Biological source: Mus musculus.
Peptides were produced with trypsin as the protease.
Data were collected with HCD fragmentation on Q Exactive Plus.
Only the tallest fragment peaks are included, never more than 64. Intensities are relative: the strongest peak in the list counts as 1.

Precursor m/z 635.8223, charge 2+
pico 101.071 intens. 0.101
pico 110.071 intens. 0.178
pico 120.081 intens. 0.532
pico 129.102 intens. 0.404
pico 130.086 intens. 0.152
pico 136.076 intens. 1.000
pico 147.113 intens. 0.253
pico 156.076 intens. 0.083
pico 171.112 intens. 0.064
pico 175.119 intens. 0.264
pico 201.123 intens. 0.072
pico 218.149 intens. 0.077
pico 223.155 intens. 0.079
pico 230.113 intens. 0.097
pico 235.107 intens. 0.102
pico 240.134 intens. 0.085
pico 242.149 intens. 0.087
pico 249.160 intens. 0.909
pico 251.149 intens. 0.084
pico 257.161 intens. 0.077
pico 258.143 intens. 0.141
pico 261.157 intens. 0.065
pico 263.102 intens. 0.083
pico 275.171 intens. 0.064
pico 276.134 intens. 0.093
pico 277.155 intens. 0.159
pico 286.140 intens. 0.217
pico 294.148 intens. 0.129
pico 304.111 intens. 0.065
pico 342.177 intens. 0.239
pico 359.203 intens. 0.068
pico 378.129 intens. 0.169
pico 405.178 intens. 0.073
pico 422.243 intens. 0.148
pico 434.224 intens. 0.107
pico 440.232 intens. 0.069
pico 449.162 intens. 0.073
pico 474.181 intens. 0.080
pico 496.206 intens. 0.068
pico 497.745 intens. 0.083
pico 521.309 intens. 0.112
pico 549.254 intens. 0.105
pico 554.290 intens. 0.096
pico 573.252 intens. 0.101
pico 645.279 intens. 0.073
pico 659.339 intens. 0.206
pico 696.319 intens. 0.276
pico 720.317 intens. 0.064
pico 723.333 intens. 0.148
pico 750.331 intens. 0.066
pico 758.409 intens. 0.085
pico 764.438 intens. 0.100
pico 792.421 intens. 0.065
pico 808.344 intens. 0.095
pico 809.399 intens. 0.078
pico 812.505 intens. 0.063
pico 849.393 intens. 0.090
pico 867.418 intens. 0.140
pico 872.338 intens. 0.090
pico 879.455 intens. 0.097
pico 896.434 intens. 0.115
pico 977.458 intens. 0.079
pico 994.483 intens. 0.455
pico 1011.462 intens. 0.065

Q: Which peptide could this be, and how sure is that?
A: YIDDKDVFQK, 99%

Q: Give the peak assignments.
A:
147.113: y1
275.171: y2
422.243: y3
521.309: y4
764.438: y6
879.455: y7
440.232: y7 2+
994.483: y8
497.745: y8 2+
554.290: y9 2+
277.155: b2
750.331: b6
849.393: b7
129.102: y1-H2O
130.086: y1-NH3
257.161: y2-H2O
258.143: y2-NH3
977.458: y8-NH3
249.160: a2
276.134: int. FQ
474.181: int. DDKD
101.071: Q immonium
120.081: F immonium
136.076: Y immonium

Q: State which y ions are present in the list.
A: y1, y2, y3, y4, y6, y7, y8 and y9.

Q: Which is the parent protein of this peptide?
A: Cullin-2 (Cul2, Q9D4H8), residues 424 to 433.

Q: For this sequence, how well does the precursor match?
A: The m/z should be 635.8193 in theory, so the error is +4.7 ppm.

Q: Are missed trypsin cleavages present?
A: It contains 1, located after K5.